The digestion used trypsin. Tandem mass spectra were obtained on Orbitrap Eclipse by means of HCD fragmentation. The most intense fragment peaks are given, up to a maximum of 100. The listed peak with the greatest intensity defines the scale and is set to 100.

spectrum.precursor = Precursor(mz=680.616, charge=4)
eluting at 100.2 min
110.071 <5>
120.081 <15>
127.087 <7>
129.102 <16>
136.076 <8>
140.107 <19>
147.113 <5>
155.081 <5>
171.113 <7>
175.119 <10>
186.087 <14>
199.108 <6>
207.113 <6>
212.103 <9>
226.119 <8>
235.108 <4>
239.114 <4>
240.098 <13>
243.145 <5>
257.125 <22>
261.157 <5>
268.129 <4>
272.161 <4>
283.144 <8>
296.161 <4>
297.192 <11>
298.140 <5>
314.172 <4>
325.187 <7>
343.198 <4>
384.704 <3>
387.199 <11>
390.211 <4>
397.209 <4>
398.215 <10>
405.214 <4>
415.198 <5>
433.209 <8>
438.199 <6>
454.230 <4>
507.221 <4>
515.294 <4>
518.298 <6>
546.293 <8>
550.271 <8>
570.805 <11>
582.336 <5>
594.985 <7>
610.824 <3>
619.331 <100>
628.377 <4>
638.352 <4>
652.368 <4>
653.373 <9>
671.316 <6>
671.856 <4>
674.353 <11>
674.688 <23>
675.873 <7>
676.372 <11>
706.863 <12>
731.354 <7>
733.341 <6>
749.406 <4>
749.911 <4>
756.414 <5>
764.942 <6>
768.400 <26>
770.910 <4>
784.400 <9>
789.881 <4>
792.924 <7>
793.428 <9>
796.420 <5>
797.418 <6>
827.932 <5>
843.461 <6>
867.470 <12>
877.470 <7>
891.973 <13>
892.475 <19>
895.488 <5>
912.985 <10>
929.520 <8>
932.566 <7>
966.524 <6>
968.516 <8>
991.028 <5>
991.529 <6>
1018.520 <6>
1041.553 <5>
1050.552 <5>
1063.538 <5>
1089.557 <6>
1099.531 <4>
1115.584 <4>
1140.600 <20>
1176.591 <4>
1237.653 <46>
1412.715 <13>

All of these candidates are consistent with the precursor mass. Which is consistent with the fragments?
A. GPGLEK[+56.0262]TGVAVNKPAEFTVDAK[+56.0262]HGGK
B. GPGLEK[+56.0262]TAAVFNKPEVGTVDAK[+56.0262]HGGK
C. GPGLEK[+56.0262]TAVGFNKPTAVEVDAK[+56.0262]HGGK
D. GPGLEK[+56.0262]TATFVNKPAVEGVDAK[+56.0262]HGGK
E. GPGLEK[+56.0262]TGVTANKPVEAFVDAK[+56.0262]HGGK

It's A: GPGLEK[+56.0262]TGVAVNKPAEFTVDAK[+56.0262]HGGK. Ion matches (b and y): 26 for A, 16 for B, 17 for C, 15 for D and 18 for E.

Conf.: very likely, 90%
Peak assignments: 110.071 is immonium H | 120.081 is immonium F | 127.087 is a(2) | 129.102 is y(1)-H2O | 147.113 is y(1) | 155.081 is b(2) | 212.103 is b(3) | 243.145 is y(3)-H2O | 261.157 is y(3) | 297.192 is a(4) | 298.140 is internal-PAE | 325.187 is b(4) | 343.198 is internal-K[+56.0262]TG | 384.704 is y(7)++ | 397.209 is internal-PGLE | 398.215 is y(4) | 454.230 is b(5) | 582.336 is y(5) | 638.352 is b(6) | 653.373 is y(6) | 706.863 is y(13)++ | 768.400 is y(7) | 770.910 is y(14)++ | 796.420 is b(8) | 827.932 is y(15)++ | 867.470 is y(8) | 877.470 is y(16)++ | 895.488 is b(9) | 912.985 is y(17)++ | 966.524 is b(10) | 968.516 is y(9) | 991.028 is y(19)++ | 991.529 is y(19)++ M+1 | 1041.553 is y(20)++ | 1115.584 is y(10) | 1412.715 is y(13)